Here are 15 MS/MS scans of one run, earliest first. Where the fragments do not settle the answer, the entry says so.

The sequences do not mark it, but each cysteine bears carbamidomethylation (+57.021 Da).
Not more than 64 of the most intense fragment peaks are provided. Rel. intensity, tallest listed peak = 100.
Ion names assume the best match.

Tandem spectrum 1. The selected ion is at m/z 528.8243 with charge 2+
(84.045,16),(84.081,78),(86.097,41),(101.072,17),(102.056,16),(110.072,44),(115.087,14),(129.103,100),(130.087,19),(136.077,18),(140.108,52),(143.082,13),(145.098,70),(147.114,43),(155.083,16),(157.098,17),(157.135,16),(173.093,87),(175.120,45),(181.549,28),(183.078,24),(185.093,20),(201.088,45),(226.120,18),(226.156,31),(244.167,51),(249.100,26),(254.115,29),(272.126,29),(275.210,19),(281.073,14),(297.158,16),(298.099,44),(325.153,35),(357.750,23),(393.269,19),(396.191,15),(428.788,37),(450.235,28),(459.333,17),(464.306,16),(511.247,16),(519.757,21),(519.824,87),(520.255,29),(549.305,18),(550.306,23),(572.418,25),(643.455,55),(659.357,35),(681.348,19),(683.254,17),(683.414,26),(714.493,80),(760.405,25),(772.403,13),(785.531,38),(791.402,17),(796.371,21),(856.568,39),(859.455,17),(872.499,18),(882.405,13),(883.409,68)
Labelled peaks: 147.114 y1, 275.210 y2, 459.333 y3, 572.418 y4, 643.455 y5, 714.493 y6, 357.750 y6 2+, 785.531 y7, 393.269 y7 2+, 856.568 y8, 428.788 y8 2+, 464.306 y9 2+, 201.088 b2, 272.126 b3, 129.103 y1-H2O, 130.087 y1-NH3, 183.078 b2-H2O, 254.115 b3-H2O, 325.153 b4-H2O, 396.191 b5-H2O, 102.056 a1, 173.093 a2, 519.824 precursor-H2O 2+, 115.087 internal-AA-CO, 143.082 internal-AA, 84.045 immonium E-H2O, 84.081 immonium K-NH3, 86.097 immonium L/I
Candidate peptides:
1) EAAAAALK[Propionyl]KK - 0.85
2) another sequence or form - 0.15

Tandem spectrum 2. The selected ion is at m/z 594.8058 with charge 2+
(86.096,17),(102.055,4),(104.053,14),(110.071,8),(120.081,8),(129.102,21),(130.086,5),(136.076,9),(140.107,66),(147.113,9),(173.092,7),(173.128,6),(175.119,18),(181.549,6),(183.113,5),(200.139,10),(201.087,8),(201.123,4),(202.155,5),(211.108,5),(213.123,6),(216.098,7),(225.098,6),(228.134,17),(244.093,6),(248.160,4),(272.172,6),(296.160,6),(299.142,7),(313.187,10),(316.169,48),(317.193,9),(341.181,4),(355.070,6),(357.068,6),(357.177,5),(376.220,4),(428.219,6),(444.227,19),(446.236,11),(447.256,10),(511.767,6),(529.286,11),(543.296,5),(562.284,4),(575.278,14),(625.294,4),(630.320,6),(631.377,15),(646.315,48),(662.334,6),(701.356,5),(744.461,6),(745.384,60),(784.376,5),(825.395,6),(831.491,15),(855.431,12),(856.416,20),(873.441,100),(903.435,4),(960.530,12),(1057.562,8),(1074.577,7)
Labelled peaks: 175.119 y1, 317.193 y3, 446.236 y4, 575.278 y5, 646.315 y6, 745.384 y7, 873.441 y8, 1057.562 y9, 529.286 y9 2+, 316.169 b2, 444.227 b3, 543.296 b4, 855.431 y8-H2O, 856.416 y8-NH3, 299.142 b2-NH3, 173.092 internal-AE-CO, 200.139 internal-QV-CO, 201.087 internal-AE, 228.134 internal-QV, 313.187 internal-K[Propionyl]Q, 102.055 immonium E, 104.053 immonium M
Candidate peptides:
1) MK[Propionyl]QVAEEAAR - 0.90

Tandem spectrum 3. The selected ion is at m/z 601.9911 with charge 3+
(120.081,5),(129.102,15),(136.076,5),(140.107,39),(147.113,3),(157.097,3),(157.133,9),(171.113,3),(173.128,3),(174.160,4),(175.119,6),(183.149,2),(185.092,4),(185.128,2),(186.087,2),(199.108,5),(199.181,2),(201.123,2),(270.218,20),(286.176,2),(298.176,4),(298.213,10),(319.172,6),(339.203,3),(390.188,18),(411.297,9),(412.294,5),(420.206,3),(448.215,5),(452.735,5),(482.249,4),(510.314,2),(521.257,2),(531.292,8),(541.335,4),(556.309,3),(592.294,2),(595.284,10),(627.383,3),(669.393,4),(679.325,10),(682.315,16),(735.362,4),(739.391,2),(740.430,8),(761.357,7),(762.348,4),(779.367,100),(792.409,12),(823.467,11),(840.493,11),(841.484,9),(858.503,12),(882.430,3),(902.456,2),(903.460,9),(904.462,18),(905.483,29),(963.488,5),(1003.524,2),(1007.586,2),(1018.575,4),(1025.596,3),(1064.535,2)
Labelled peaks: 175.119 y1, 319.172 y3, 448.215 y4, 595.284 y5, 682.315 y6, 779.367 y7, 390.188 y7 2+, 963.488 y8, 482.249 y8 2+, 1064.535 y9, 185.128 b2, 412.294 b4, 541.335 b5, 669.393 b6, 740.430 b7, 841.484 b8, 1025.596 b9, 761.357 y7-H2O, 762.348 y7-NH3, 823.467 b8-H2O, 1007.586 b9-H2O, 157.133 a2, 157.097 internal-PS-CO, 185.092 internal-PS, 286.176 internal-TK[Propionyl], 120.081 immonium F
Candidate peptides:
1) AIKVEQATK[Propionyl]PSFESGR - 0.90

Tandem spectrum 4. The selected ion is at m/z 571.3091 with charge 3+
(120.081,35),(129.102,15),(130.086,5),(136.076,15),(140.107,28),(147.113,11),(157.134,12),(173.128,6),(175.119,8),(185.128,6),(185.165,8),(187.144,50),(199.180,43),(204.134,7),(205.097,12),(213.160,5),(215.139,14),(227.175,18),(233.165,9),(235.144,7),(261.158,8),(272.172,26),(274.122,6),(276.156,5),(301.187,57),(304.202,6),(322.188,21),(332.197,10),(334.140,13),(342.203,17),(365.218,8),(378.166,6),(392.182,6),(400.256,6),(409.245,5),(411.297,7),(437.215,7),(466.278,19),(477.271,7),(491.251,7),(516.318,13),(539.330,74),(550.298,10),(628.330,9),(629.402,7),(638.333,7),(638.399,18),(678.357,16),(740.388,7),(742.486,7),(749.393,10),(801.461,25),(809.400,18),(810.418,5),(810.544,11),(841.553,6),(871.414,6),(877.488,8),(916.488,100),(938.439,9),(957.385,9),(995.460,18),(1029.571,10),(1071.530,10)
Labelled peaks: 147.113 y1, 276.156 y2, 871.414 y7, 1071.530 y9, 628.330 y10 2+, 749.393 y12 2+, 215.139 b2, 129.102 y1-H2O, 130.086 y1-NH3, 740.388 y12-H2O 2+, 187.144 a2
Candidate peptides:
1) TIEIK[Propionyl]SITHDIEEK - 0.40
2) another sequence or form - 0.60

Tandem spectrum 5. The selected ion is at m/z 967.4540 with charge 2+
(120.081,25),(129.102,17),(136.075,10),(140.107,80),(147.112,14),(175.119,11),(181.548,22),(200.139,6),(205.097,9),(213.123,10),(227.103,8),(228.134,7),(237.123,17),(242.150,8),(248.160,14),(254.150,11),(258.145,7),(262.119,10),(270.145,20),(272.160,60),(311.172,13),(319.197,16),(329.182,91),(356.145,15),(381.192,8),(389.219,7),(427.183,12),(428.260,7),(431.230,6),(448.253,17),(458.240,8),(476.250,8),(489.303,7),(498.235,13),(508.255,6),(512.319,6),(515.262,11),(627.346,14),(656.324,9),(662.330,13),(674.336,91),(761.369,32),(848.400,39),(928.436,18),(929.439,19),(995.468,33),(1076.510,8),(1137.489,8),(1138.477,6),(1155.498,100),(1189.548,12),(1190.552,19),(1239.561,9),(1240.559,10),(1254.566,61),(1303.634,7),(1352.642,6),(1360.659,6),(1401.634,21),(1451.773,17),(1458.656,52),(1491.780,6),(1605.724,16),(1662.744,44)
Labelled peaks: 147.112 y1, 248.160 y2, 319.197 y3, 674.336 y6, 761.369 y7, 848.400 y8, 995.468 y9, 498.235 y9 2+, 1155.498 y10, 1254.566 y11, 1401.634 y12, 1458.656 y13, 1605.724 y14, 1662.744 y15, 272.160 b2, 329.182 b3, 476.250 b4, 129.102 y1-H2O, 656.324 y6-H2O, 1137.489 y10-H2O, 1138.477 y10-NH3, 254.150 b2-H2O, 311.172 b3-H2O, 458.240 b4-H2O, 515.262 b5-H2O, 662.330 b6-H2O, 448.253 a4, 205.097 internal-GF, 227.103 internal-PE, 242.150 internal-K[Propionyl]G, 262.119 internal-GFG, 356.145 internal-PEE, 389.219 internal-K[Propionyl]GF, 427.183 internal-PEEA, 120.081 immonium F
Candidate peptides:
1) SK[Propionyl]GFGFVCFSSPEEATK - 0.90

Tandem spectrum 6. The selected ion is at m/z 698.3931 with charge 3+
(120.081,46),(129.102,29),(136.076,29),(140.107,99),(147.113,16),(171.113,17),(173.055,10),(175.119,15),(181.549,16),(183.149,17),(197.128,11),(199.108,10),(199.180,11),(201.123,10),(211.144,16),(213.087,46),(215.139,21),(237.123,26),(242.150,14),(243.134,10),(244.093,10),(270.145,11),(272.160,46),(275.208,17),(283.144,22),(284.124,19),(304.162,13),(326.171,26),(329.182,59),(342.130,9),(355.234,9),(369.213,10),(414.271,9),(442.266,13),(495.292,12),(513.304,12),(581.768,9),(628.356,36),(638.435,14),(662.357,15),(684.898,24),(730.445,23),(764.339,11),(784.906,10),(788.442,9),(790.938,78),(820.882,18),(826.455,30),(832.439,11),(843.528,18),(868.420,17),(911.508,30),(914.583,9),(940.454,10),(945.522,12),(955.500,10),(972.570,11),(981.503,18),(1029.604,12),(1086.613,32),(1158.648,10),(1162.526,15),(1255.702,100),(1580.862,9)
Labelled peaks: 147.113 y1, 275.208 y2, 638.435 y5, 914.583 y7, 1029.604 y8, 1158.648 y9, 1255.702 y10, 628.356 y10 2+, 684.898 y11 2+, 1580.862 y13, 790.938 y13 2+, 826.455 y14 2+, 911.508 y16 2+, 272.160 b2, 329.182 b3, 442.266 b4, 513.304 b5, 129.102 y1-H2O, 495.292 b5-H2O, 414.271 a4, 171.113 internal-GL, 183.149 internal-LP-CO, 211.144 internal-LP, 213.087 internal-PD, 242.150 internal-K[Propionyl]G, 284.124 internal-APD, 326.171 internal-PDL, 342.130 internal-PED, 355.234 internal-K[Propionyl]GL, 136.076 immonium Y
Candidate peptides:
1) SK[Propionyl]GLAPDLPEDLYHLIKK - 0.90

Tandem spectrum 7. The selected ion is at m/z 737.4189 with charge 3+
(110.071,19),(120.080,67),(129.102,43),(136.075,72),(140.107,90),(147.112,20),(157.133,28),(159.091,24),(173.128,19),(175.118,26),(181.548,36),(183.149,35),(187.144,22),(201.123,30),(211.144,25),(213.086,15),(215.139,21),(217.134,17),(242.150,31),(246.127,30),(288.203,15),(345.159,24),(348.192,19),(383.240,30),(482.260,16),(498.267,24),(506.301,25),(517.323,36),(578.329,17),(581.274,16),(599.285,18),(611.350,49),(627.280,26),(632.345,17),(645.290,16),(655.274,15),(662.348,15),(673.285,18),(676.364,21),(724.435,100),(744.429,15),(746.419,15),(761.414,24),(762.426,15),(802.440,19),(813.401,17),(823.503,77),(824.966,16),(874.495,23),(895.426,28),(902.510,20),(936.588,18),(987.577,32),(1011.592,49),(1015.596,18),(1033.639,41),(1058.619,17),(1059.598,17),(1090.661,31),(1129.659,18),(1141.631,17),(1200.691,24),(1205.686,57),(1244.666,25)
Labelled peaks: 147.112 y1, 383.240 y3, 498.267 y4, 611.350 y5, 724.435 y6, 823.503 y7, 936.588 y8, 1033.639 y9, 517.323 y9 2+, 1090.661 y10, 1205.686 y11, 824.966 y16 2+, 215.139 b2, 129.102 y1-H2O, 744.429 b6-H2O, 187.144 a2, 110.071 immonium H, 136.075 immonium Y
Candidate peptides:
1) LTYK[Propionyl]TVSGVN[Deamidated]GPLVILDHVK - 0.90

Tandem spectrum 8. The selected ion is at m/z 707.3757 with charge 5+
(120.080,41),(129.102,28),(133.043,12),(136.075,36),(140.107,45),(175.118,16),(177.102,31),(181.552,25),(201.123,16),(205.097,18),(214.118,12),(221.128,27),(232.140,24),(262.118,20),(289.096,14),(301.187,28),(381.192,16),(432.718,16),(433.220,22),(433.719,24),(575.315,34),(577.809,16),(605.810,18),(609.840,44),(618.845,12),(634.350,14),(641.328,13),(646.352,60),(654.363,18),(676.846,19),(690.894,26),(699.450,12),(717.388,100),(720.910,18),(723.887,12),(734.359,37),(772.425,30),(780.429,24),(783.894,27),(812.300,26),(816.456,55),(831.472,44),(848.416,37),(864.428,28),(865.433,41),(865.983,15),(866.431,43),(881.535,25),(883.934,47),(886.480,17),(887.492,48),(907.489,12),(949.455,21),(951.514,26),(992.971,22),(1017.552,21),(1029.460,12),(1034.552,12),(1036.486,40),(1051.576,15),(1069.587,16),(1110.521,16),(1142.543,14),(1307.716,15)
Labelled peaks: no ion series assigned
Candidate peptides: unknown

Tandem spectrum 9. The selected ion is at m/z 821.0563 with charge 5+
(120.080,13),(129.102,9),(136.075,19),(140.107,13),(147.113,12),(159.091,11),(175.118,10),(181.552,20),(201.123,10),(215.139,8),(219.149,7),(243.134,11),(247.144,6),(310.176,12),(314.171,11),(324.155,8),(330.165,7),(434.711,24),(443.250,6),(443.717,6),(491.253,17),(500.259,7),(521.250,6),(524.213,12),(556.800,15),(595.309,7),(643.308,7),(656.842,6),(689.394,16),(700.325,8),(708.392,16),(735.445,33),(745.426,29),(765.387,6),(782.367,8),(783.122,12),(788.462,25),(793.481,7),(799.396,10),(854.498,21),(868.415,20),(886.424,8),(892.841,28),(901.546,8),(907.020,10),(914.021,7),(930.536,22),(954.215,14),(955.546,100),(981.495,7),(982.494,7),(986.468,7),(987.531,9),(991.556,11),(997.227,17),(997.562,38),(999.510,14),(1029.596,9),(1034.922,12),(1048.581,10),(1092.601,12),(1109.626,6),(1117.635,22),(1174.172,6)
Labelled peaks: 147.113 y1, 310.176 y2, 735.445 y12 2+, 1117.635 y19 2+, 745.426 y19 3+, 1174.172 y20 2+, 783.122 y20 3+, 854.498 y22 3+, 892.841 y23 3+, 930.536 y24 3+, 954.215 y25 3+, 997.227 y26 3+, 1034.922 y27 3+, 314.171 b2, 643.308 b6, 700.325 b7, 799.396 b8, 886.424 b9, 443.717 b9 2+, 999.510 b10, 500.259 b10 2+, 556.800 b11 2+, 656.842 b13 2+, 129.102 y1-H2O, 782.367 b8-NH3, 868.415 b9-H2O, 434.711 b9-H2O 2+, 981.495 b10-H2O, 491.253 b10-H2O 2+, 201.123 internal-SL, 215.139 internal-TI, 243.134 internal-LE, 330.165 internal-LDT, 443.250 internal-SLLE, 136.075 immonium Y, 982.494 b10-H2O isotope, 997.562 y26 3+ isotope
Candidate peptides:
1) [Propionyl]-KEGNASGVSLLEALDTILPPTRPTDKPLRLPLQDVYK - 0.20
2) K[Propionyl]EGNASGVSLLEALDTILPPTRPTDKPLRLPLQDVYK - 0.10
3) another sequence or form - 0.70
Positional isomers that this scan does not fully resolve.

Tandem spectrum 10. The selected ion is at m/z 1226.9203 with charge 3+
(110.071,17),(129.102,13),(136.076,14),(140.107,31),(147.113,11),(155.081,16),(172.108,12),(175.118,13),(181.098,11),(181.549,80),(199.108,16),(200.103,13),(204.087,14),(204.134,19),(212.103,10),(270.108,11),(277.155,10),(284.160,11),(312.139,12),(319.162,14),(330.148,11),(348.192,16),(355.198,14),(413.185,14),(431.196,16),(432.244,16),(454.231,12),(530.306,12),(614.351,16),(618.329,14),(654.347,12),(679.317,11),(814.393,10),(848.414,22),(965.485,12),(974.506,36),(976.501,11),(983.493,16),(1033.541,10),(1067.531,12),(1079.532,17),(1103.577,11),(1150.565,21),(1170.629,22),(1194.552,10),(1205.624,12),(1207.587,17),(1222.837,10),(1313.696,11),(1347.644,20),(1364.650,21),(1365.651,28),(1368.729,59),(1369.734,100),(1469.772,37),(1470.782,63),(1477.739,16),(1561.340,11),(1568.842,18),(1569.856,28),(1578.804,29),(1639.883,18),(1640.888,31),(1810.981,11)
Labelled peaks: 147.113 y1, 204.134 y2, 319.162 y3, 432.244 y4, 618.329 y5, 848.414 y7, 1103.577 y9, 1364.650 y11, 1477.739 y12, 965.485 b10, 1079.532 b11, 1150.565 b12, 1207.587 b13, 129.102 y1-H2O, 110.071 immonium H, 1365.651 y11 isotope
Candidate peptides:
1) HTGPGILSMANAGPNTN[Deamidated]GSQFFICTAK[Propionyl]TEWLDGK at M+1 - 0.30
2) HTGPGILSMANAGPN[Deamidated]TNGSQFFICTAK[Propionyl]TEWLDGK at M+1 - 0.05
3) another sequence or form - 0.65

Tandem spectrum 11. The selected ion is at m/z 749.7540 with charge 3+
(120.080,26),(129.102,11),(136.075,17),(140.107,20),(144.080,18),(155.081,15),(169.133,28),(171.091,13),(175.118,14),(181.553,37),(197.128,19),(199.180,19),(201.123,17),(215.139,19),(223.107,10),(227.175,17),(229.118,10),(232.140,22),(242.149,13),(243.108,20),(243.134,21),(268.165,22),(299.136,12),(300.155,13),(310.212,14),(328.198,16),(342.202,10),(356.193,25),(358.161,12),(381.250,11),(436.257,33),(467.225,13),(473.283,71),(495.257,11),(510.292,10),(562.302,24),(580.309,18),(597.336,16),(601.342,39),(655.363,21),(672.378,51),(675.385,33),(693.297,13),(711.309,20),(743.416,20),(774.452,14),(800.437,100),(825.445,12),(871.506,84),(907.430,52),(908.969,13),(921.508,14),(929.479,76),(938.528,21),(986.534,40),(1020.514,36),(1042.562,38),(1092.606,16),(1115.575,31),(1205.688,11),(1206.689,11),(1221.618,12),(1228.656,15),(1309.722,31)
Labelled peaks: 175.118 y1, 232.140 y2, 473.283 y4, 601.342 y5, 672.378 y6, 743.416 y7, 800.437 y8, 929.479 y9, 1042.562 y10, 1309.722 y13, 655.363 y13 2+, 243.108 b3, 356.193 b4, 597.336 b6, 825.445 b8, 938.528 b9, 1092.606 b11, 1205.688 b12, 467.225 b5-NH3, 580.309 b6-NH3, 921.508 b9-NH3, 328.198 a4, 155.081 internal-PG, 199.180 internal-LL-CO, 201.123 internal-LD-CO, 215.139 internal-IE-CO, 227.175 internal-LL, 229.118 internal-LD, 242.149 internal-IQ, 243.134 internal-IE, 268.165 internal-LPG, 300.155 internal-IEG, 342.202 internal-LLD, 381.250 internal-LPGI, 510.292 internal-PGIIE, 1206.689 b12 isotope
Candidate peptides:
1) GANIQLLDLPGIIEGAAQGK[Propionyl]GR - 0.90

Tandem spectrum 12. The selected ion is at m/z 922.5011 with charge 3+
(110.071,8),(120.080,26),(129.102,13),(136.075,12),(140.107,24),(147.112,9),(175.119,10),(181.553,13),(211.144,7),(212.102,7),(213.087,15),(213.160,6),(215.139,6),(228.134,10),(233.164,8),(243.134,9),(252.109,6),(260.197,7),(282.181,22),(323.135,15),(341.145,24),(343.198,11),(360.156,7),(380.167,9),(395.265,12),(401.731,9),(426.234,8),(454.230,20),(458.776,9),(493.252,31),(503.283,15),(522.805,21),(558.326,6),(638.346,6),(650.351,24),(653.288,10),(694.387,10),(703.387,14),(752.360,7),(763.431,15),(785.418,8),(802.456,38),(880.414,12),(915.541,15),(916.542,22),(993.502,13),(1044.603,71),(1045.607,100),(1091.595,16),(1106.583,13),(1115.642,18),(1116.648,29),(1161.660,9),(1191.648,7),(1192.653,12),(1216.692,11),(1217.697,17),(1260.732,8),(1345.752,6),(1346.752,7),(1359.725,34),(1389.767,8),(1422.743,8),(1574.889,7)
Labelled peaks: 147.112 y1, 260.197 y2, 503.283 y5, 650.351 y6, 763.431 y7, 1115.642 y10, 558.326 y10 2+, 1216.692 y11, 252.109 b2, 380.167 b3, 493.252 b4, 703.387 b6, 802.456 b7, 401.731 b7 2+, 915.541 b8, 1191.648 b10, 129.102 y1-H2O, 638.346 b11-NH3 2+, 211.144 internal-LP, 213.160 internal-LV, 215.139 internal-IE-CO, 243.134 internal-IE, 282.181 internal-PK[Propionyl], 395.265 internal-PK[Propionyl]I, 110.071 immonium H, 120.080 immonium F, 1217.697 y11 isotope
Candidate peptides:
1) HNQLPLVIEFTEQTAPK[Propionyl]IFGGEIK - 0.90

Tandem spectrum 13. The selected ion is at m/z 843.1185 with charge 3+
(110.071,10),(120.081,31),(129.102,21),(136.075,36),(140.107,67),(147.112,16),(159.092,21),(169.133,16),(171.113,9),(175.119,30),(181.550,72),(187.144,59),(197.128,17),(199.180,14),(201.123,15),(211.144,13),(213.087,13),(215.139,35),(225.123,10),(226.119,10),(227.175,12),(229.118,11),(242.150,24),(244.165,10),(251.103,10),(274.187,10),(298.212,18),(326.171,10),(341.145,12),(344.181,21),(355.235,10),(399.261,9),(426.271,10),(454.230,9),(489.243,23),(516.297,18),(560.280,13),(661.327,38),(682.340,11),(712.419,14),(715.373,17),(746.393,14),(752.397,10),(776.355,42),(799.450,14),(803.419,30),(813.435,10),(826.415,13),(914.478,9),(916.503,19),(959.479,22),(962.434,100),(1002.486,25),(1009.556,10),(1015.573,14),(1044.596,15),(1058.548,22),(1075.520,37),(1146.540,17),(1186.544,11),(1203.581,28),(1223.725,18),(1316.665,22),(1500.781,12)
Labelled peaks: 175.119 y1, 489.243 y4, 560.280 y5, 661.327 y6, 776.355 y7, 962.434 y8, 1075.520 y9, 1203.581 y10, 1316.665 y11, 1500.781 y12, 215.139 b2, 344.181 b3, 813.435 b7, 914.478 b8, 1186.544 y10-NH3, 197.128 b2-H2O, 326.171 b3-H2O, 1009.556 b9-H2O, 187.144 a2, 201.123 internal-LD-CO, 229.118 internal-LD, 242.150 internal-GK[Propionyl], 298.212 internal-IK[Propionyl], 355.235 internal-LQI, 399.261 internal-K[Propionyl]TI, 426.271 internal-K[Propionyl]LQ, 159.092 immonium W
Candidate peptides:
1) TIELDGK[Propionyl]TIK[Propionyl]LQIWDTAGQER - 0.90

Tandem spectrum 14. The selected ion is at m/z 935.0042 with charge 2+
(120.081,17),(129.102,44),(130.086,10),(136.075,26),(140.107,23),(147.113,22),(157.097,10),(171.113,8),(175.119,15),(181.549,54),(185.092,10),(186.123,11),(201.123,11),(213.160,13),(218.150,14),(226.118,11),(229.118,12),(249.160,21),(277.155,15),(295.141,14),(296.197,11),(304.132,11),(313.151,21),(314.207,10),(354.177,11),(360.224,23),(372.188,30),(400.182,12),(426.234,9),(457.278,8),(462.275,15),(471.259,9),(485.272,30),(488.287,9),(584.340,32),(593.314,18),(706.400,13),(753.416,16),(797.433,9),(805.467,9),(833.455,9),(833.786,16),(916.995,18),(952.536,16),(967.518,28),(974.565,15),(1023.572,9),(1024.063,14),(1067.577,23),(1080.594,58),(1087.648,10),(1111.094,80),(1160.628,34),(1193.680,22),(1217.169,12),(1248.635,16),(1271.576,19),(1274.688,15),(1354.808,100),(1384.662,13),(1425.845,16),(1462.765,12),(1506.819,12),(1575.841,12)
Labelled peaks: 147.113 y1, 462.275 y3, 593.314 y4, 706.400 y5, 805.467 y6, 952.536 y7, 1023.572 y8, 1080.594 y9, 1193.680 y10, 753.416 y13 2+, 277.155 b2, 129.102 y1-H2O, 130.086 y1-NH3, 1575.841 y14-NH3, 249.160 a2, 295.141 internal-PSQ-H2O, 313.151 internal-PSQ, 400.182 internal-SPSQ, 426.234 internal-PSQI, 120.081 immonium F, 136.075 immonium Y
Candidate peptides:
1) LYSPSQIGAFVLMK[Propionyl]MK - 0.90

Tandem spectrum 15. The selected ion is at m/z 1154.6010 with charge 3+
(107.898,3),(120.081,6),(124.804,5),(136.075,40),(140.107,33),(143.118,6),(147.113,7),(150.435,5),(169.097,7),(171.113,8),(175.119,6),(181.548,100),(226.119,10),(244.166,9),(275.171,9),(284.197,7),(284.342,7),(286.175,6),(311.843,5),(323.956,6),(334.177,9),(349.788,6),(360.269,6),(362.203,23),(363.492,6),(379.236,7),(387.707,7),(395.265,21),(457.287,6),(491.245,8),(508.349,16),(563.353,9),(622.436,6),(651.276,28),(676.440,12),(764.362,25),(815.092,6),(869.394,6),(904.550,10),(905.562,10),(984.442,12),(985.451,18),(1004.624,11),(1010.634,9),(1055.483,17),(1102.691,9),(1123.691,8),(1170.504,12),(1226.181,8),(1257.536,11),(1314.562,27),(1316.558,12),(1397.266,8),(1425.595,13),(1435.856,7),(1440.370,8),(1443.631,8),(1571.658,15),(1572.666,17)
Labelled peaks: 147.113 y1, 275.171 y2, 362.203 y3, 491.245 y4, 651.276 y5, 764.362 y6, 984.442 y8, 1055.483 y9, 1170.504 y10, 1257.536 y11, 1314.562 y12, 1571.658 y14, 171.113 b2, 334.177 b3, 1435.856 b13, 1425.595 y13-NH3, 1397.266 b26-H2O 2+, 143.118 a2, 379.236 internal-PAPL, 395.265 internal-PLK[Propionyl], 508.349 internal-PLK[Propionyl]I, 563.353 internal-PAPLK[Propionyl], 676.440 internal-PAPLK[Propionyl]I, 136.075 immonium Y, 1572.666 y14 isotope
Candidate peptides:
1) GLYPAPLK[Propionyl]IIDVVK[Propionyl]TGIEQGSDAGYLCESQK - 0.85
2) another sequence or form - 0.15

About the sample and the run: The study covers Escherichia coli and Homo sapiens. Experimental condition: strain: A549; material: cells; treatment: no fixation; dose: 1 mM labeling reagent; time: 30 min labeling; medium: Ham's F-12K with 10% FBS. Cleaved with trypsin. The instrument in this experiment was Orbitrap Eclipse; ions were fragmented by HCD.